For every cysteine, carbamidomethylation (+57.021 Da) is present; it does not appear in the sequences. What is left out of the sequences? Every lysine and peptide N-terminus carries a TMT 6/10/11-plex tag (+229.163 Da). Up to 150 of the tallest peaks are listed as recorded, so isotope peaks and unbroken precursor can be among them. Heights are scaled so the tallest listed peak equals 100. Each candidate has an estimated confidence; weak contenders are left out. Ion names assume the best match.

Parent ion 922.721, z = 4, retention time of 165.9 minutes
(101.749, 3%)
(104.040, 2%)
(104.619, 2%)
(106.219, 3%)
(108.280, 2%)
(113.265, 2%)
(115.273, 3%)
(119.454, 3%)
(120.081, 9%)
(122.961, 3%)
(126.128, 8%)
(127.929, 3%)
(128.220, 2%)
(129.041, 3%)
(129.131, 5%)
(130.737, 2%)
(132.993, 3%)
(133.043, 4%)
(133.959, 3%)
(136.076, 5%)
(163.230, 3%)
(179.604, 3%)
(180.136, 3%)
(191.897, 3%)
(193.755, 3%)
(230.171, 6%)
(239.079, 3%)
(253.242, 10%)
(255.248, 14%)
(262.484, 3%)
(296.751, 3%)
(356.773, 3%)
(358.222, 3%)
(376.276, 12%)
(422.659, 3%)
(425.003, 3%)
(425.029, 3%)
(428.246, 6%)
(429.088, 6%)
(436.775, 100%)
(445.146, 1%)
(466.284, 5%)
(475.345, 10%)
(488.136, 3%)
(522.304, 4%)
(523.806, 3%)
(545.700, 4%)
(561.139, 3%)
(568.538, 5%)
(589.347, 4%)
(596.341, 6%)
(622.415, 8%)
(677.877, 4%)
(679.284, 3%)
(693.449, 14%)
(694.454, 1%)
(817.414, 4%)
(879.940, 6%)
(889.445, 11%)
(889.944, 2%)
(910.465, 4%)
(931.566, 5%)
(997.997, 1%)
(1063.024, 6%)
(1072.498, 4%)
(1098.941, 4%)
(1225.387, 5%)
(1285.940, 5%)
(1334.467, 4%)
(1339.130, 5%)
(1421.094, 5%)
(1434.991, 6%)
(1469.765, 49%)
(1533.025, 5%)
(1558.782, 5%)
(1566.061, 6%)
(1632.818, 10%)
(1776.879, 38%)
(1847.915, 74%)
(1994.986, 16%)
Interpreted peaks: 376.276 y1, 475.345 y2, 622.415 y3, 693.449 y4, 931.566 b4, 466.284 b4(2+), 596.341 b6(2+), 677.877 b7(2+), 1469.765 b8, 1632.818 b9, 1776.879 b11, 1847.915 b12, 1994.986 b13, 997.997 b13(2+), 879.940 b11-H2O(2+), 120.081 Imm-F, 133.043 Imm-C(cam), 136.076 Imm-Y, 230.171 tag ion, 126.128 tag reporter, 129.131 tag reporter, 694.454 y4 iso1
Proposed peptide: SQKEPYYDYSGAFQCLAEGAGDVAFVK (prob. 0.90)
Explained intensity: 48% | Bond coverage: 12 of 26 | Protein match: Serotransferrin (A0A3Q2DRA0) | Residues: 192-218 | Protein's organism: Cyprinodon variegatus

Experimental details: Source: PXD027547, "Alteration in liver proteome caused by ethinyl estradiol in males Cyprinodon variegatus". Organism(s): Cyprinodon variegatus. Sample details: run type: fraction series; material: liver; sex: male; TMT mix: 5 ethinyl estradiol 100 ng/L pools and 5 solvent control (DMSO) pools; time: 7 days exposure. The protease used was trypsin. Instrument of acquisition: LTQ Orbitrap Elite.